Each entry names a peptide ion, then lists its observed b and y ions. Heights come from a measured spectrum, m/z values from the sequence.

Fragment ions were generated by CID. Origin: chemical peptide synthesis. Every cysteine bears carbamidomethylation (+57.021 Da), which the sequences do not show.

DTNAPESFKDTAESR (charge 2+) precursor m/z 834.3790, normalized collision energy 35
BEGIN PEAKS
1493.639 1 (b(14))
1451.676 1 (y(13))
1406.607 15 (b(13))
1337.633 5 (y(12))
1277.564 2 (b(12))
1266.596 100 (y(11))
1206.527 3 (b(11))
1169.543 9 (y(10))
1105.480 20 (b(10))
1040.501 22 (y(9))
990.453 3 (b(9))
953.469 14 (y(8))
862.358 4 (b(8))
806.400 23 (y(7))
776.866 69 (y(14) 2+)
747.323 1 (b(14) 2+)
726.342 20 (y(13) 2+)
715.289 1 (b(7))
678.305 25 (y(6))
669.320 27 (y(12) 2+)
639.286 1 (b(12) 2+)
633.802 80 (y(11) 2+)
628.257 1 (b(6))
585.275 2 (y(10) 2+)
563.278 35 (y(5))
553.243 1 (b(10) 2+)
520.754 4 (y(9) 2+)
499.215 1 (b(5))
462.231 4 (y(4))
402.162 11 (b(4))
391.194 2 (y(3))
331.125 6 (b(3))
262.151 12 (y(2))
END PEAKS

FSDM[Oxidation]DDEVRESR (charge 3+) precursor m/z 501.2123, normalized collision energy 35
BEGIN PEAKS
856.267 5 (b(7))
775.406 1 (y(6))
727.224 3 (b(6))
677.781 77 (y(11) 2+)
664.259 1 (b(11) 2+)
634.265 100 (y(10) 2+)
620.743 4 (b(10) 2+)
612.197 5 (b(5))
576.751 18 (y(9) 2+)
556.222 1 (b(9) 2+)
547.295 1 (y(4))
497.170 1 (b(4))
445.720 17 (y(7) 2+)
391.194 1 (y(3))
388.206 10 (y(6) 2+)
350.135 2 (b(3))
323.685 22 (y(5) 2+)
274.151 1 (y(4) 2+)
262.151 7 (y(2))
235.108 10 (b(2))
196.100 1 (y(3) 2+)
175.119 1 (y(1))
END PEAKS

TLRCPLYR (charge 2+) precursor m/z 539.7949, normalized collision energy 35
BEGIN PEAKS
977.535 1 (y(7))
904.471 45 (b(7))
864.451 1 (y(6))
741.408 32 (b(6))
708.350 49 (y(5))
628.324 2 (b(5))
548.319 32 (y(4))
531.271 100 (b(4))
489.271 10 (y(7) 2+)
452.739 3 (b(7) 2+)
451.266 1 (y(3))
432.729 9 (y(6) 2+)
371.240 20 (b(3))
371.207 20 (b(6) 2+)
354.679 5 (y(5) 2+)
338.182 6 (y(2))
314.665 3 (b(5) 2+)
266.139 1 (b(4) 2+)
215.139 7 (b(2))
175.119 19 (y(1))
END PEAKS

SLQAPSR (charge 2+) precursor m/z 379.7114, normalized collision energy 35
BEGIN PEAKS
671.383 1 (y(6))
584.304 1 (b(6))
558.299 100 (y(5))
497.272 1 (b(5))
430.241 70 (y(4))
400.219 18 (b(4))
359.204 31 (y(3))
336.195 3 (y(6) 2+)
329.182 24 (b(3))
279.653 86 (y(5) 2+)
262.151 2 (y(2))
201.123 42 (b(2))
175.119 2 (y(1))
END PEAKS

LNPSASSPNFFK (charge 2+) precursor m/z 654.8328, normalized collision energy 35
BEGIN PEAKS
1195.574 1 (y(11))
1162.553 1 (b(11))
1081.531 20 (y(10))
1015.484 1 (b(10))
984.479 1 (y(9))
897.446 2 (y(8))
868.416 1 (b(9))
826.409 6 (y(7))
754.373 1 (b(8))
739.377 3 (y(6))
652.345 1 (y(5))
598.291 2 (y(11) 2+)
570.288 1 (b(6))
555.293 1 (y(4))
541.269 100 (y(10) 2+)
483.256 2 (b(5))
449.227 1 (y(8) 2+)
441.250 1 (y(3))
412.219 1 (b(4))
370.192 1 (y(6) 2+)
325.187 1 (b(3))
294.181 1 (y(2))
228.134 4 (b(2))
END PEAKS

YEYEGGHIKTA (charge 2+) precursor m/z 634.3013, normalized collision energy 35
BEGIN PEAKS
1178.548 1 (b(10))
1104.532 2 (y(10))
1077.500 40 (b(9))
975.489 50 (y(9))
949.405 37 (b(8))
836.321 14 (b(7))
812.426 18 (y(8))
699.262 1 (b(6))
683.383 29 (y(7))
642.241 1 (b(5))
626.362 4 (y(6))
589.777 100 (b(10) 2+)
585.219 11 (b(4))
569.341 5 (y(5))
552.770 5 (y(10) 2+)
539.254 33 (b(9) 2+)
488.248 33 (y(9) 2+)
475.206 1 (b(8) 2+)
456.177 10 (b(3))
432.282 7 (y(4))
418.664 1 (b(7) 2+)
406.717 1 (y(8) 2+)
342.195 1 (y(7) 2+)
319.198 16 (y(3))
293.113 45 (b(2))
285.174 1 (y(5) 2+)
191.103 7 (y(2))
END PEAKS

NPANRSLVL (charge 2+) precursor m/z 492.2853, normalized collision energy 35
BEGIN PEAKS
869.520 1 (y(8))
852.469 11 (b(8))
772.468 5 (y(7))
753.400 28 (b(7))
701.430 11 (y(6))
640.316 3 (b(6))
587.388 2 (y(5))
553.284 4 (b(5))
435.264 15 (y(8) 2+)
431.286 1 (y(4))
426.738 100 (b(8) 2+)
397.183 1 (b(4))
386.737 2 (y(7) 2+)
377.204 17 (b(7) 2+)
351.219 1 (y(6) 2+)
344.254 1 (y(3))
320.662 1 (b(6) 2+)
283.140 3 (b(3))
277.146 1 (b(5) 2+)
231.170 12 (y(2))
212.103 4 (b(2))
END PEAKS

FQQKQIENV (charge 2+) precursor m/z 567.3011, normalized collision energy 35
BEGIN PEAKS
1016.516 1 (b(8))
986.527 3 (y(8))
902.473 58 (b(7))
858.468 81 (y(7))
773.430 48 (b(6))
730.409 20 (y(6))
660.346 13 (b(5))
602.314 6 (y(5))
532.288 16 (b(4))
508.762 100 (b(8) 2+)
474.256 14 (y(4))
451.740 14 (b(7) 2+)
404.193 19 (b(3))
387.219 5 (b(6) 2+)
361.172 15 (y(3))
276.134 35 (b(2))
232.129 24 (y(2))
END PEAKS

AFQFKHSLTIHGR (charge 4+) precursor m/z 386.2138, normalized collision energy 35
BEGIN PEAKS
1060.557 1 (b(9))
959.510 1 (b(8))
920.506 1 (y(8))
783.447 2 (y(7))
759.394 1 (b(6))
696.415 3 (y(6))
684.365 1 (b(12) 2+)
662.368 1 (y(11) 2+)
622.335 1 (b(5))
598.338 10 (y(10) 2+)
587.324 11 (b(10) 2+)
583.331 20 (y(5))
530.782 14 (b(9) 2+)
524.804 6 (y(9) 2+)
494.240 9 (b(4))
482.283 13 (y(4))
480.259 3 (b(8) 2+)
460.757 41 (y(8) 2+)
441.914 100 (y(11) 3+)
437.572 11 (b(11) 3+)
399.228 37 (y(10) 3+)
392.227 11 (y(7) 2+)
380.200 17 (b(6) 2+)
369.199 45 (y(3))
354.191 7 (b(9) 3+)
350.205 8 (y(9) 3+)
348.711 15 (y(6) 2+)
347.171 7 (b(3))
320.508 2 (b(8) 3+)
311.671 3 (b(5) 2+)
292.169 7 (y(5) 2+)
241.645 4 (y(4) 2+)
232.140 19 (y(2))
219.113 33 (b(2))
195.115 1 (y(5) 3+)
185.103 19 (y(3) 2+)
175.119 7 (y(1))
161.433 1 (y(4) 3+)
END PEAKS